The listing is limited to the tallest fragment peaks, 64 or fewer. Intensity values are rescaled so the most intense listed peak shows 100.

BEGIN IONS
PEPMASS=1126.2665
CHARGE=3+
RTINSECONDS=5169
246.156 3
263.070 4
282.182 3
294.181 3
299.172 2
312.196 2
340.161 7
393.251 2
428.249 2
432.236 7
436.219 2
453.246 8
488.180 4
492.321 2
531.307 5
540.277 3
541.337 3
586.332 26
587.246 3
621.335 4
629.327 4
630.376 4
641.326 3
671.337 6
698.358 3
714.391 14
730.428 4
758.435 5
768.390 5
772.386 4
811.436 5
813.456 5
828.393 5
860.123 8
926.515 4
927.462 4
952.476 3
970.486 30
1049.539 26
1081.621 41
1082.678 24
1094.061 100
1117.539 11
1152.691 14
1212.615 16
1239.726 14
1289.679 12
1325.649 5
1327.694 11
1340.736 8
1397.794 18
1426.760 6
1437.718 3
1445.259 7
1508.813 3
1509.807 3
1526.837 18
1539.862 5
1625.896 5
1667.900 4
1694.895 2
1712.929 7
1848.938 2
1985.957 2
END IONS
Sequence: EIPTTKQEGEVPGANLSVEGTSAPLLQVVWAR
Match confidence: very likely
Intensity explained: 28%; Bond coverage: 14 of 31; Source protein: Transcription termination factor 2 (Ttf2, Q5NC05); Protein positions: 678-709; Observed mass: 3375.778 Da; Order taken from the database: E1-V11, P12-A14, N15-L16, G20-T21, P24-L26, A31-R32
Assigned peaks: {"246.156": "y(2)", "282.182": "int. APL", "299.172": "int. ANL", "312.196": "a(3)", "340.161": "int. PGAN", "428.249": "int. PTTK", "432.236": "y(3)", "453.246": "int. PGANL", "531.307": "y(4)", "540.277": "int. PGANLS", "541.337": "y(9)++", "630.376": "y(5)", "758.435": "y(6)", "813.456": "y(15)++", "1152.691": "y(10)", "1212.615": "b(11)", "1239.726": "y(11)", "1397.794": "y(13)", "1437.718": "b(14)", "1508.813": "y(14)-H2O", "1509.807": "y(14)-NH3", "1526.837": "y(14)", "1625.896": "y(15)", "1712.929": "y(16)"}

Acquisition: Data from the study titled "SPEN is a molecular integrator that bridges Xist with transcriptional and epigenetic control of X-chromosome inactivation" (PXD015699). Sample organism: Mus musculus. Recorded for this sample: material: nuclear extract; extract: GFP-trap immunoprecipitate. Protein digestion was performed with trypsin. Fragment spectra were generated by HCD and measured on Q Exactive HF-X.